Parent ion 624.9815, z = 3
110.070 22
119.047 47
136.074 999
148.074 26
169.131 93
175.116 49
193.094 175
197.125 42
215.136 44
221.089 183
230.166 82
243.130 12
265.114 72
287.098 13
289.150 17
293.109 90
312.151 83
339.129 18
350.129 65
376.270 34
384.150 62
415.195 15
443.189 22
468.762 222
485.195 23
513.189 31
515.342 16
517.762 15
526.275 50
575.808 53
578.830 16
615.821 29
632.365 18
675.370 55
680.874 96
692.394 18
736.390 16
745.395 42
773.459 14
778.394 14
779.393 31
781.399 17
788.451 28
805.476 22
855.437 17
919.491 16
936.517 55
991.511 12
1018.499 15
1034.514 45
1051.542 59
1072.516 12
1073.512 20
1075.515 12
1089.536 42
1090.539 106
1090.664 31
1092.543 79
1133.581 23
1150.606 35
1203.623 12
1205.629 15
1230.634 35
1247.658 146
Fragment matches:
175.116  y1
692.394  y3
805.476  y4
936.517  y5
468.762  y5(2+)
1051.542  y6
526.275  y6(2+)
1150.606  y7
575.808  y7(2+)
1247.658  y8
680.874  y9(2+)
745.395  y10(2+)
855.437  y12(2+)
221.089  b2
384.150  b3
513.189  b4
515.342  y2-NH3
675.370  y3-NH3
788.451  y4-NH3
919.491  y5-NH3
1034.514  y6-NH3
517.762  y6-NH3(2+)
1133.581  y7-NH3
1230.634  y8-NH3
615.821  y8-NH3(2+)
736.390  y10-H2O(2+)
193.094  a2
485.195  a4
169.131  int(PV-CO)
197.125  int(PV)
215.136  int(EI-CO)
243.130  int(EI)
265.114  int(YE-CO)
293.109  int(YE)
312.151  int(PVD)
350.129  int(GYE)
443.189  int(PVDM)
136.074  Y immonium
230.166  whole tag
Top candidate: YGYEIPVDMLC[Carbamidomethyl]K[TMT6plex]R (almost certain, 99%)
PTMs: carbamidomethylation on C11 and a TMT 6/10/11-plex tag on K12
Elemental formula: C81[13C]4H134N19[15N]O23S2
Theoretical neutral mass: 1871.9477 Da
Mass error: -13.3 ppm
Intensity explained: 83%
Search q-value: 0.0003
Organism: Mus musculus
Order taken from the database: C11-K12

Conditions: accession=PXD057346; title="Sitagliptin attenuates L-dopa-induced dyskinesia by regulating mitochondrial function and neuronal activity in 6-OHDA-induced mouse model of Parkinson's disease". The sample was taken from Mus musculus. Experimental condition: run type: fraction series; material: striatum; mixed conditions: vehicle + L-dopa and sitagliptin + L-dopa; fraction: fraction 01. Digestion protease: trypsin. These are HCD spectra acquired on Orbitrap Exploris 240.